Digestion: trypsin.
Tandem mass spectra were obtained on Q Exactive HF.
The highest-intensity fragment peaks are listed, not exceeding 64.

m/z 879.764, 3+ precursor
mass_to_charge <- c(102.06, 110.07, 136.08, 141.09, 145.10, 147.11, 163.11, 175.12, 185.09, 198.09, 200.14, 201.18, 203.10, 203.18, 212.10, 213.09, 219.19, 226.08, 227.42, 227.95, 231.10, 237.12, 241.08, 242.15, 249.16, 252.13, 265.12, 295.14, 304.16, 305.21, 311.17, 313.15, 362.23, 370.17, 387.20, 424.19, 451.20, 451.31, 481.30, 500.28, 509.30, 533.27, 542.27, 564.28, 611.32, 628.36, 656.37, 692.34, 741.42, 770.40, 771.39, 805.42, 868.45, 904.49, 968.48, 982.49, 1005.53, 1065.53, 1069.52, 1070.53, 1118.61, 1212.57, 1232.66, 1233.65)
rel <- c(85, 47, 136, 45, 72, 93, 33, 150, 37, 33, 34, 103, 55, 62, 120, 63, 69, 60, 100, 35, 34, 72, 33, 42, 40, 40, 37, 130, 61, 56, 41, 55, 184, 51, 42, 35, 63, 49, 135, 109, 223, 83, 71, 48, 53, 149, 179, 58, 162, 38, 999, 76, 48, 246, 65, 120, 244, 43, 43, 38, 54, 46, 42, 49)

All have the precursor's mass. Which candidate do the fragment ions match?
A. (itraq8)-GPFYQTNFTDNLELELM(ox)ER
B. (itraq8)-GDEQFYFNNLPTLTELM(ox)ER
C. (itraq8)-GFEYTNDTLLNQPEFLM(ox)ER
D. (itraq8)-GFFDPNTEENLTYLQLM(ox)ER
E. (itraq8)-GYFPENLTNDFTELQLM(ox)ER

D
A count of matched b and y ions gives 5 for A, 5 for B, 6 for C, 15 for D and 7 for E.

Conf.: almost certain, 99%
Explained peaks:
  102.06 imm. E
  136.08 imm. Y
  175.12 y1
  185.09 DP-CO internal
  203.10 TE-CO internal
  212.10 PN internal
  213.09 DP internal
  231.10 TE internal
  237.12 TY-CO internal
  242.15 LQ internal
  265.12 TY internal
  295.14 PNT-H2O internal
  304.16 y2
  305.21 intact tag
  313.15 PNT internal
  362.23 b1
  451.20 y3
  481.30 a2
  500.28 y4-CH4SO
  509.30 b2
  564.28 y4
  656.37 b3
  692.34 y5
  741.42 y6-CH4SO
  771.39 b4
  805.42 y6
  868.45 b5
  968.48 y7
  982.49 b6
  1005.53 y8-CH4SO
  1065.53 b7-H2O
  1069.52 y8
  1212.57 b8
  1232.66 y10-CH4SO